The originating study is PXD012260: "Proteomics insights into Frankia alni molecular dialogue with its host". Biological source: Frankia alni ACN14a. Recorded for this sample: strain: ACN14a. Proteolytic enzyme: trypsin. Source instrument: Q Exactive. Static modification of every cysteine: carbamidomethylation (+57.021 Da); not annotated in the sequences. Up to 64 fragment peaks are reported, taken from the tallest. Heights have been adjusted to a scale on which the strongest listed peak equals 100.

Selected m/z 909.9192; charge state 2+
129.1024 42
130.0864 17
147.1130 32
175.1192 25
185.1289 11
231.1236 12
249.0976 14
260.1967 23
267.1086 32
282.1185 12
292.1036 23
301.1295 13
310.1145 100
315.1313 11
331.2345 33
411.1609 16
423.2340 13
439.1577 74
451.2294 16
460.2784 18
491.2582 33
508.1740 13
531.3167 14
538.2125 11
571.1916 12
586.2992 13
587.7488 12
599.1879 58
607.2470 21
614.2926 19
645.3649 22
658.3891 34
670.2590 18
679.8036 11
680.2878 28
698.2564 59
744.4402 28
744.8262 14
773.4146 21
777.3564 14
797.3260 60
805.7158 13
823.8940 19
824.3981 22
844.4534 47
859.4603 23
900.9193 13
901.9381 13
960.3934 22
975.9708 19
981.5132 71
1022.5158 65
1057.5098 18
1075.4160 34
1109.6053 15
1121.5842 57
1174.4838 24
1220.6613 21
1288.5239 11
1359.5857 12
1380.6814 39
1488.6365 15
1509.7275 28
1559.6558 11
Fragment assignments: 129.1024 (y1-H2O), 130.0864 (y1-NH3), 147.1130 (y1), 249.0976 (int HE-H2O), 260.1967 (y2), 267.1086 (int HE), 282.1185 (a3), 292.1036 (b3-H2O), 310.1145 (b3), 315.1313 (int NAE), 331.2345 (y3), 411.1609 (a4), 439.1577 (b4), 460.2784 (y4), 531.3167 (y5), 538.2125 (b9++), 571.1916 (a5), 587.7488 (b10++), 599.1879 (b5), 645.3649 (y6), 670.2590 (a6), 680.2878 (b12++), 698.2564 (b6), 797.3260 (b7), 823.8940 (y14++), 824.3981 (y14++ iso1), 859.4603 (y8), 900.9193 (precursor-H2O++), 960.3934 (b8), 1022.5158 (y9), 1075.4160 (b9), 1121.5842 (y10), 1174.4838 (b10), 1220.6613 (y11), 1288.5239 (b11), 1380.6814 (y12), 1509.7275 (y13), 1559.6558 (b14)
Likeliest peptide: DGHECVVYDVNAEAIK
Probability: 99%
Next best: n/a
PTMs: only the fixed ones | Chemical formula: C77H119N21O28S | Precursor error: -0.9 ppm | Intensity explained: 68% | Protein: 6-phosphogluconate dehydrogenase (gnd, Q0RQF3) | Residues: 22-37 | Observed mass: 1817.824 Da | Residues the ladder does not order: D1-G2
Probably mixed in: IAEHYYHESIDEMKHADQLIER/3 at m/z 909.77, with 175.1192 (y1), 185.1289 (b2), 451.2294 (b4), 614.2926 (b5), 658.3891 (y5), 773.4146 (y6), 777.3564 (b6), 844.4534 (y7), 981.5132 (y8), 1109.6053 (y9)